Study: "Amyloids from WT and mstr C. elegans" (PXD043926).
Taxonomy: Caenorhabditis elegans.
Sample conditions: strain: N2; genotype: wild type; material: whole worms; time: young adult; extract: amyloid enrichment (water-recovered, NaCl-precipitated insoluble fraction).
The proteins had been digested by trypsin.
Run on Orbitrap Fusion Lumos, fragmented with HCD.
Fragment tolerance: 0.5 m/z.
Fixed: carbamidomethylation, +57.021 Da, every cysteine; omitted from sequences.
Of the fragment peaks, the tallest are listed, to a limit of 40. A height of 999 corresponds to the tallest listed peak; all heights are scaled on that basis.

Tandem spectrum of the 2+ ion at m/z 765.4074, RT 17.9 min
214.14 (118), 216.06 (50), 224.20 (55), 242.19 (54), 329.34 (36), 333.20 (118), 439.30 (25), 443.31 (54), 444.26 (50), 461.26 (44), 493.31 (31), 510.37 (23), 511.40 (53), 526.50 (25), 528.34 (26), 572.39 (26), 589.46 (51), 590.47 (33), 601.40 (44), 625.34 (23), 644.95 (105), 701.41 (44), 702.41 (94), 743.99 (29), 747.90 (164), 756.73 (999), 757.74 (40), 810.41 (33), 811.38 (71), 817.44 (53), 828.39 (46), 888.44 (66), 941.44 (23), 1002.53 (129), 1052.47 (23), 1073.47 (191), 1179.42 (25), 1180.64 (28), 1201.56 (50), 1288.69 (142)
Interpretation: QLSKANADIQQWK (firm, 99%)
Calculated mass: 1528.7998 Da
Matched intensity: 86%
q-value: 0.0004
Protein's organism: Caenorhabditis elegans
Assigned peaks:
mz,ion
756.73,p-H2O^2+
1073.47,y9
1288.69,y11
1002.53,y8
333.20,y2
214.14,a2
644.95,y11^2+
702.41,y5
811.38,b8-NH3
888.44,y7
224.20,b2-H2O
443.31,y3-H2O
242.19,b2
511.40,b5-NH3
817.44,y6
589.46,y4
1201.56,y10
828.39,b8
701.41,y12^2+
461.26,y3
601.40,y10^2+
329.34,b3
810.41,b8-H2O
1180.64,b11-NH3
572.39,y4-NH3
528.34,b5
439.30,b4-H2O
510.37,b5-H2O
625.34,b6-NH3
941.44,b9
1052.47,b10-NH3